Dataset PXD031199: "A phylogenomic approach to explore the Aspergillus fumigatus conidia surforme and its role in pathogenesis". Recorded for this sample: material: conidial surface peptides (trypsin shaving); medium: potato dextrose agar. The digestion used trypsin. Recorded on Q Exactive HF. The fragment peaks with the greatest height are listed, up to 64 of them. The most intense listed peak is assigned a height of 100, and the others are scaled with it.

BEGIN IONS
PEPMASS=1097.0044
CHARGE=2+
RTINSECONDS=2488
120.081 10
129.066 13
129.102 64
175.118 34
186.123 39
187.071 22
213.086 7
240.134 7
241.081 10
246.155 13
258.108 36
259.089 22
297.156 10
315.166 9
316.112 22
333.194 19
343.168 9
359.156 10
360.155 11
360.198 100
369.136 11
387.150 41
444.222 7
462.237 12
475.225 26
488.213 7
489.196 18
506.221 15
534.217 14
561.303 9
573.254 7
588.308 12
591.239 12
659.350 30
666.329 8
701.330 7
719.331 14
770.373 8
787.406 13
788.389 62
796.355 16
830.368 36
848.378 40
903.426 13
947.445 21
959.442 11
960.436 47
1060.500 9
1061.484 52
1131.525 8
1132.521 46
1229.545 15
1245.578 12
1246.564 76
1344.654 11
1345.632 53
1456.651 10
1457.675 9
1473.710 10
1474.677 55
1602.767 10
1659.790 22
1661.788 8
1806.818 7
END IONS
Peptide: AGEEFGKEVNATGDEAIN[+0.9840]NAR
P(correct): 98%
Elemental formula: C90H141N27O37
Calculated monoisotopic mass: 2191.9982 Da
Error: -1.8 ppm
Bond coverage: 18 of 20
Precursor neutral mass: 2191.994 Da
Annotated peaks: [(360.198, "y3"), (1246.564, "y12"), (788.389, "y7"), (1474.677, "y14"), (1345.632, "y13"), (1061.484, "b10"), (960.436, "y9"), (1132.521, "b11"), (387.150, "b4"), (848.378, "b8"), (186.123, "internal GK"), (830.368, "b8-H2O"), (258.108, "b3"), (175.118, "y1"), (659.350, "y6"), (475.225, "y4"), (1659.790, "y16"), (316.112, "internal GEE"), (187.071, "internal GE"), (947.445, "b9"), (333.194, "internal FGK"), (1229.545, "y12-NH3"), (506.221, "a5"), (719.331, "b7"), (534.217, "b5"), (129.066, "b2"), (246.155, "y2"), (588.308, "y5"), (462.237, "internal EFGK"), (591.239, "b6"), (959.442, "y18-H2O++"), (369.136, "b4-H2O"), (359.156, "a4"), (1456.651, "y14-H2O"), (297.156, "internal GKE-H2O"), (120.081, "imm. F"), (1602.767, "y15"), (343.168, "y3-NH3"), (315.166, "internal GKE"), (770.373, "y7-H2O"), (701.330, "b7-H2O")]